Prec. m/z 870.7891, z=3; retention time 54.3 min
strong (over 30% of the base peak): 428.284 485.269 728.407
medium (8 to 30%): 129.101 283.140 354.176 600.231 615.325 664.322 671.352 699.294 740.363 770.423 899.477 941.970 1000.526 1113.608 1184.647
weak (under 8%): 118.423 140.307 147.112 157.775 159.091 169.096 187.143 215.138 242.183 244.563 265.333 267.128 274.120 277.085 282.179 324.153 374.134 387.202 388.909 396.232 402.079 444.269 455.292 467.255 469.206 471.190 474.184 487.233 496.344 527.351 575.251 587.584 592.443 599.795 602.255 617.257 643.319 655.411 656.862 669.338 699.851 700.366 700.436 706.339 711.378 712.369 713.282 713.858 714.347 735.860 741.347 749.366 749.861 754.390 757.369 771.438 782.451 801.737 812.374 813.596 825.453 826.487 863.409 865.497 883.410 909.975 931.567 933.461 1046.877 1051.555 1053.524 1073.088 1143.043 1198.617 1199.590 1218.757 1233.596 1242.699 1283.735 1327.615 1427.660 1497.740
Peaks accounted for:
  147.112 y1
  428.284 y4
  527.351 y5
  655.411 y6
  770.423 y7
  899.477 y8
  1000.526 y9
  1113.608 y10
  1184.647 y11
  1283.735 y12
  941.970 y17 2+
  242.183 b2
  455.292 b4
  615.325 b5
  728.407 b6
  825.453 b7
  1051.555 b9
  599.795 b10 2+
  1327.615 b11
  664.322 b11 2+
  713.858 b12 2+
  1497.740 b13
  749.366 b13 2+
  129.101 y1-H2O
  909.975 y17-CH4SO 2+
  933.461 y17-NH3 2+
  711.378 b6-NH3
  740.363 b13-H2O 2+
  169.096 int PA
  187.143 int LT-CO
  215.138 int LT
  274.120 int C[+57.0215]L
  277.085 int EM[+15.9949]
  282.179 int PAL
  324.153 int PPE
  374.134 int PEM[+15.9949]
  471.190 int PPEM[+15.9949]
  474.184 int TEDQ
  487.233 int NVC[+57.0215]L
  600.231 int PPEM[+15.9949]E
  699.294 int PPEM[+15.9949]EV
  749.861 b13 2+ 13C
Possible peptides:
- IKNVC[+57.0215]LPPEM[+15.9949]EVALTEDQVPALK 0.99
PTMs: carbamidomethylation on C5 and oxidation on M10
Formula: C114H192N28O37S2
Precursor error: +0.4 ppm
Explained intensity: 56%
Backbone bonds with an ion: 17 of 22
From protein: Microtubule-associated protein 4 (MAP4, P27816)
Organism: Homo sapiens

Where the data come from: Sample organism: Homo sapiens. Peptide fragmentation: HCD.